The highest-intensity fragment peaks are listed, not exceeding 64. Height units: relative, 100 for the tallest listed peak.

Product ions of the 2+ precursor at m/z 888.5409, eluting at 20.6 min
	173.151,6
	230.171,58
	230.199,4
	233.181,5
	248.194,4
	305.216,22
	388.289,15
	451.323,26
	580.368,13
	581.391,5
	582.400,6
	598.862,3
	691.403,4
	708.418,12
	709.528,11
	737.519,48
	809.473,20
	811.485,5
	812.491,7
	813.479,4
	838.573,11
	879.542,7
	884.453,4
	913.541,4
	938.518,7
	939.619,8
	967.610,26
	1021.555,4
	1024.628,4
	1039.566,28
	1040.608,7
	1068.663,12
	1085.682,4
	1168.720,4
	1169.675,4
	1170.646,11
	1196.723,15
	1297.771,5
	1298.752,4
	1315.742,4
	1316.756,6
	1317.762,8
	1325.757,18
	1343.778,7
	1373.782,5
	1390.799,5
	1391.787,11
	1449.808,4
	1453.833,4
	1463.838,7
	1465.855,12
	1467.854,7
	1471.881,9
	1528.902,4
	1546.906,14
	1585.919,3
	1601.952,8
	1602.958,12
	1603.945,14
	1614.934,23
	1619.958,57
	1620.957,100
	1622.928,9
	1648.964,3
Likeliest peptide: [+304.2071]-K[+304.2071]TETQEK[+304.2071] - 99%
PTMs: a TMTpro tag on the N-terminus, a TMTpro tag on K1 and a TMTpro tag on K7
Intensity explained: 38%
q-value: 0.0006
Ion assignments: y1 = 451.323 | y2 = 580.368 | y3 = 708.418 | y4 = 809.473 | y5 = 938.518 | y6 = 1039.566 | b1 = 737.519 | b2 = 838.573 | b3 = 967.610 | b4 = 1068.663 | b5 = 1196.723 | b5++ = 598.862 | b6 = 1325.757 | y3-NH3 = 691.403 | y6-H2O = 1021.555 | a1 = 709.528 | a3 = 939.619 | a5 = 1168.720 | a6 = 1297.771 | precursor-H2O++ = 879.542 | cleaved tag = 305.216

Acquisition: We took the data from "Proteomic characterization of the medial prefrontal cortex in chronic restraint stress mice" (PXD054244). Species sampled: Mus musculus. Conditions of this sample: material: medial prefrontal cortex. The protease here was trypsin. The instrument used was Orbitrap Fusion Lumos.